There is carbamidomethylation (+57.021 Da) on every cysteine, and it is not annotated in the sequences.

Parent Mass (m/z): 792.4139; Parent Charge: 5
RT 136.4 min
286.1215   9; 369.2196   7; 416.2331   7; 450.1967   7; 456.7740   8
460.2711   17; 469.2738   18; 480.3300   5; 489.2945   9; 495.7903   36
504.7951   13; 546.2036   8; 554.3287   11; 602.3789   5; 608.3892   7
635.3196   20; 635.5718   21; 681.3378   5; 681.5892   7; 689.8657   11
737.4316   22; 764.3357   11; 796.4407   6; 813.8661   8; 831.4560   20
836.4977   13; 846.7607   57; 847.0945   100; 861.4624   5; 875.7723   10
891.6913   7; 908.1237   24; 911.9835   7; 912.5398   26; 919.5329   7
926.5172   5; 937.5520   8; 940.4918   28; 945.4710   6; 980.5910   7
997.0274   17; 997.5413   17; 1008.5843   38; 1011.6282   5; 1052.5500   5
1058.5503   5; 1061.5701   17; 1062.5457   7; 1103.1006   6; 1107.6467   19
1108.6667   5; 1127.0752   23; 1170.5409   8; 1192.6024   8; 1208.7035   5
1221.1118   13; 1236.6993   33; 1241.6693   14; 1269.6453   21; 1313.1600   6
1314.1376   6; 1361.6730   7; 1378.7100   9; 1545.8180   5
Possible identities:
1. LRPLQEVTAVEPSPGMMEIGTMVLHDDVPNVIWKR [confident]
Modifications: none
Monoisotopic mass: 3957.0315 Da
Residues whose order the peaks leave open: L1-L4, M22-L24, P29-V31, W33-R35
Identified fragments:
ion	m/z
internal-PGM	286.1215
b6^2+	369.2196
y7^2+	456.7740
b8-H2O^2+	460.2711
b8^2+	469.2738
b4	480.3300
y3	489.2945
b9-H2O^2+	495.7903
b9^2+	504.7951
internal-PGMME	546.2036
b10^2+	554.3287
y4	602.3789
b5	608.3892
y11^2+	689.8657
b6	737.4316
b7	836.4977
y22^3+	846.7607
y22^3+ isotope	847.0945
y14^2+	861.4624
y23^3+	875.7723
y24^3+	908.1237
y15^2+	911.9835
y7	912.5398
b8-H2O	919.5329
b8	937.5520
y16^2+	940.4918
a9	980.5910
y17^2+	997.0274
b9	1008.5843
y8	1011.6282
y18-H2O^2+	1052.5500
y18^2+	1061.5701
b10	1107.6467
y19^2+	1127.0752
y20^2+	1192.6024
a11	1208.7035
y21^2+	1221.1118
b11	1236.6993
y10	1241.6693
y22^2+	1269.6453
y23^2+	1313.1600
y24^2+	1361.6730
y11	1378.7100

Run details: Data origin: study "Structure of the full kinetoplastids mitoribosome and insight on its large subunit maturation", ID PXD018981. Species in the dataset: Leishmania tarentolae and Trypanosoma cruzi cruzi. Proteolytic enzyme: trypsin. The instrument used was Q Exactive.